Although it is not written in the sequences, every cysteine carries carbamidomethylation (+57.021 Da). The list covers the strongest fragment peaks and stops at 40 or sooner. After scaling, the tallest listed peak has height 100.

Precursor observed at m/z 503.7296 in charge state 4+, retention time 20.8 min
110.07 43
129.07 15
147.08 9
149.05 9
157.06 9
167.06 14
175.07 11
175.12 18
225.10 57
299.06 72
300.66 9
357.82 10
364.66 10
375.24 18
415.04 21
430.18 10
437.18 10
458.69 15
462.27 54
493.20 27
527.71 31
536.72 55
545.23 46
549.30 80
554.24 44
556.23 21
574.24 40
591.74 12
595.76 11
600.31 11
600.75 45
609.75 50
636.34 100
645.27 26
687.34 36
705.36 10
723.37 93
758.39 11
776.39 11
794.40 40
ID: HSPDHPGMGSSQASSSSSLR
Confidence in the match: confident
Elemental formula: C79H126N28O32S
Monoisotopic mass: 2010.8814 Da
Bonds covered: 13 of 19
From protein: Mediator of RNA polymerase II transcription subunit 19 (MED19, A0JLT2)
Species: Homo sapiens
Assignments:
110.07,immonium H
147.08,SS-CO internal
157.06,SS-H2O internal
175.07,SS internal
175.12,y1
225.10,b2
364.66,b7++
375.24,y3
430.18,b8++
437.18,b4
458.69,b9++
462.27,y4
493.20,b10-H2O++
536.72,b11-H2O++
549.30,y5
556.23,b5-H2O
574.24,b5
600.75,b12-H2O++
609.75,b12++
636.34,y6
645.27,b13++
705.36,y7-H2O
723.37,y7
776.39,y8-H2O
794.40,y8

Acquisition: The sample was obtained from Homo sapiens. Proteolysis: trypsin. The method of fragmentation was HCD.